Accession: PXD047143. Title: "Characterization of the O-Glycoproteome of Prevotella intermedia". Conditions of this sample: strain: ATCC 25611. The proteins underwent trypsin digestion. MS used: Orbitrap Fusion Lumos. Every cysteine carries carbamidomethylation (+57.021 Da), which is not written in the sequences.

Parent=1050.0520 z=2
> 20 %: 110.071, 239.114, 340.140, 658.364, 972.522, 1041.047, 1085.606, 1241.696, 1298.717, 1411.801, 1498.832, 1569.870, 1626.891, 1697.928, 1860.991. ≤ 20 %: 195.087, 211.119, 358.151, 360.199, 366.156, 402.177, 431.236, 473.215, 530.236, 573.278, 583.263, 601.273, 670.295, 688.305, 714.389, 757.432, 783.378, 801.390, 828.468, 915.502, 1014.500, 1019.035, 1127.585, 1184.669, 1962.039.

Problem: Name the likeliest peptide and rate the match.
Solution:
#1 HTYAGASLGGVLGSAVGGIAGGAR [99%]

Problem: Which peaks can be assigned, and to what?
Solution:
* 360.20 = y4
* 431.24 = y5
* 658.36 = y8
* 757.43 = y9
* 828.47 = y10
* 915.50 = y11
* 972.52 = y12
* 1085.61 = y13
* 1184.67 = y14
* 1241.70 = y15
* 1298.72 = y16
* 1411.80 = y17
* 1498.83 = y18
* 1569.87 = y19
* 1626.89 = y20
* 1697.93 = y21
* 1860.99 = y22
* 1962.04 = y23
* 239.11 = b2
* 402.18 = b3
* 473.22 = b4
* 530.24 = b5
* 601.27 = b6
* 688.31 = b7
* 801.39 = b8
* 1014.50 = b11
* 1127.59 = b12
* 583.26 = b6-H2O
* 670.30 = b7-H2O
* 783.38 = b8-H2O
* 211.12 = a2
* 573.28 = a6
* 1041.05 = precursor-H2O++
* 110.07 = imm(H)

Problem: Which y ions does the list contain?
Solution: y4, y5, y8, y9, y10, y11, y12, y13, y14, y15, y16, y17, y18, y19, y20, y21, y22 and y23.

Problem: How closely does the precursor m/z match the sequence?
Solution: The error is -1.2 ppm relative to the theoretical m/z of 1050.0533.

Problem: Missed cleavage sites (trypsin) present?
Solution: No missed cleavages.